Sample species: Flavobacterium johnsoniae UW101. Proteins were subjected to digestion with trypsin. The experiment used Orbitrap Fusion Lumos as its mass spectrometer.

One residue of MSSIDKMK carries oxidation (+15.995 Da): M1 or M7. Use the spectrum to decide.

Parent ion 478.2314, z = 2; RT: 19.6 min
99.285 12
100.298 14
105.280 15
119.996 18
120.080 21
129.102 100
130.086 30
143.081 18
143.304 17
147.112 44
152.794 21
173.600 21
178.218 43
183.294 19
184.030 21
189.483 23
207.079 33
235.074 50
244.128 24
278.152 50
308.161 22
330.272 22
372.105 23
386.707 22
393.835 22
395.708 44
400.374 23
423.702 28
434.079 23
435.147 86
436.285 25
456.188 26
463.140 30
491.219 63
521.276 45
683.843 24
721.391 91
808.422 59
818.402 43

M1 accounts for y(2) at 278.152, y(6) at 721.391 and y(7) at 808.422, which M7 cannot do. The modification is on M1: M[Oxidation]SSIDKMK.

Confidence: 0.99
Annotated peaks: 129.102 -> y(1)-H2O, 130.086 -> y(1)-NH3, 147.112 -> y(1), 207.079 -> a(2), 235.074 -> b(2), 278.152 -> y(2), 395.708 -> y(7)-H2O^2+, 521.276 -> y(4), 721.391 -> y(6), 808.422 -> y(7)